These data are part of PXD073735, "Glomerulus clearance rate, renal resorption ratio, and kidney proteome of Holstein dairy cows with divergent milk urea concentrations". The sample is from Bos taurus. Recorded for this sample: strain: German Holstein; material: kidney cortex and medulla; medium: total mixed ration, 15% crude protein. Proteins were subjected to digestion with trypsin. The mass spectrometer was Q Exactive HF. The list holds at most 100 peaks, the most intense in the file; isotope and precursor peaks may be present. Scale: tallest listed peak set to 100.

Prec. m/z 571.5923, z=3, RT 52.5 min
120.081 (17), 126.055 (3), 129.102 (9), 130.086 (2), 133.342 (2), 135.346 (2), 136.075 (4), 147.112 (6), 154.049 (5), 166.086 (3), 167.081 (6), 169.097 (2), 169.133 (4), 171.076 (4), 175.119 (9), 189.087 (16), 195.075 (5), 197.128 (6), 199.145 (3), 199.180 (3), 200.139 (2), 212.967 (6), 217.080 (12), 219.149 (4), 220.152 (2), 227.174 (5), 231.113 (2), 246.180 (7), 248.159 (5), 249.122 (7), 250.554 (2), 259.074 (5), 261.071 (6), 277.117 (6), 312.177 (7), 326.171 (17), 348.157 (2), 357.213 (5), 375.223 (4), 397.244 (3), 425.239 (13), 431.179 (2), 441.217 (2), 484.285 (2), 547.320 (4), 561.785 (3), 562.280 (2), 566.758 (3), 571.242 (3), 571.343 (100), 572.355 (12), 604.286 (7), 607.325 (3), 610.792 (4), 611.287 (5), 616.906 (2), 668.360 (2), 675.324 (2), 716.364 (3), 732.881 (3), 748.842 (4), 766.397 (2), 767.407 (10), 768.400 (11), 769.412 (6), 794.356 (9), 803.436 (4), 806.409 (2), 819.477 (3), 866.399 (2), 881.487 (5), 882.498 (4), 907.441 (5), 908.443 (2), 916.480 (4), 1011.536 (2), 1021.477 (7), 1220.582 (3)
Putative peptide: SEFEAQNIW[Trp->Kynurenin]YEHR, very likely, 90%
Modifications: oxidation to kynurenine on W9 | Monoisotopic mass: 1711.7590 Da | Bond coverage: 10 of 12 | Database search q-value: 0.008 | From protein: Isocitrate dehydrogenase [NADP] cytoplasmic (IDH1, Q9XSG3) | Organism: Bos taurus | Measured neutral mass: 1711.755 Da | Residues whose order the peaks leave open: S1-E2, A5-Q6
Fragment ions: 120.08: Imm-F, 189.09: a2, 217.08: b2, 175.12: y1, 794.36: y5, 604.29: y4, 312.18: y2, 1021.48: y7, 907.44: y6, 748.84: y11++, 136.08: Imm-Y, 610.79: y9++, 566.76: y8-NH3++, 1220.58: y9, 441.22: y3, 908.44: y6 isotope, 348.16: int(FEA), 675.32: y10++